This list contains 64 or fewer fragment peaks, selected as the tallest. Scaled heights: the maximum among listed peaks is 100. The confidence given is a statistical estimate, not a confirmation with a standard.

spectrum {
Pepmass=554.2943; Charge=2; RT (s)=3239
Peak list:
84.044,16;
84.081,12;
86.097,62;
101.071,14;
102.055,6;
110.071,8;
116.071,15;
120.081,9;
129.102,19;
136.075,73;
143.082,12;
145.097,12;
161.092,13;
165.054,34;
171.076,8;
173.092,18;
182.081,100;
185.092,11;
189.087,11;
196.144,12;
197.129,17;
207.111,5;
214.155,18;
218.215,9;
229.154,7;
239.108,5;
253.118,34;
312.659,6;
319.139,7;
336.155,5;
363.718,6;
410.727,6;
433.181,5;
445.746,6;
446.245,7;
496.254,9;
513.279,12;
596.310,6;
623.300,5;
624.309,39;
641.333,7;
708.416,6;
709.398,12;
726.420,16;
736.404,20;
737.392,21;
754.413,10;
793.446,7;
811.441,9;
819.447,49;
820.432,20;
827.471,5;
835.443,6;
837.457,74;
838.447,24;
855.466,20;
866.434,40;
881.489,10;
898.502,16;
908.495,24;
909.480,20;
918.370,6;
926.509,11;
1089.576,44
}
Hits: {"QIDRQLTAY": "confident"}
Modified residues: none
Explained intensity: 63%
Backbone bonds with an ion: 6 of 8
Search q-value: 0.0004
Source protein: Cytoplasmic dynein 1 heavy chain 1 (DYNC1H1, Q14204)
Position in protein: 653-661
Measured neutral mass: 1106.574 Da
Order not fixed by the main ion series: Q1-I2, D3-R4
Fragment annotation: y1 at 182.081; y2 at 253.118; y7 at 866.434; b4 at 513.279; b5 at 641.333; b6 at 754.413; b7 at 855.466; b8 at 926.509; y3-H2O at 336.155; b4-NH3 at 496.254; b5-NH3 at 624.309; b5-NH3^2+ at 312.659; b6-H2O at 736.404; b6-NH3 at 737.392; b7-H2O at 837.457; b7-NH3 at 838.447; b8-H2O at 908.495; b8-NH3 at 909.480; a1 at 101.071; a2 at 214.155; a6 at 726.420; a7 at 827.471; a8 at 898.502; int TA-CO at 145.097; int TA at 173.092; Imm-Q-NH3 at 84.044; Imm-L/I at 86.097; Imm-Y at 136.075

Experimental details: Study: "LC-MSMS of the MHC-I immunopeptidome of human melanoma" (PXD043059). Sample species: Homo sapiens. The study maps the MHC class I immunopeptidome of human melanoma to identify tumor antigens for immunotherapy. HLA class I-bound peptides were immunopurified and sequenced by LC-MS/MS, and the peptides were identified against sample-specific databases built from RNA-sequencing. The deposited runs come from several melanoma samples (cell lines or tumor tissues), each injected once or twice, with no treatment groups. Experimental condition: extract: MHC class I immunoprecipitated peptides. Note that the peptides were measured with no protease digestion. MS used: orbitrap.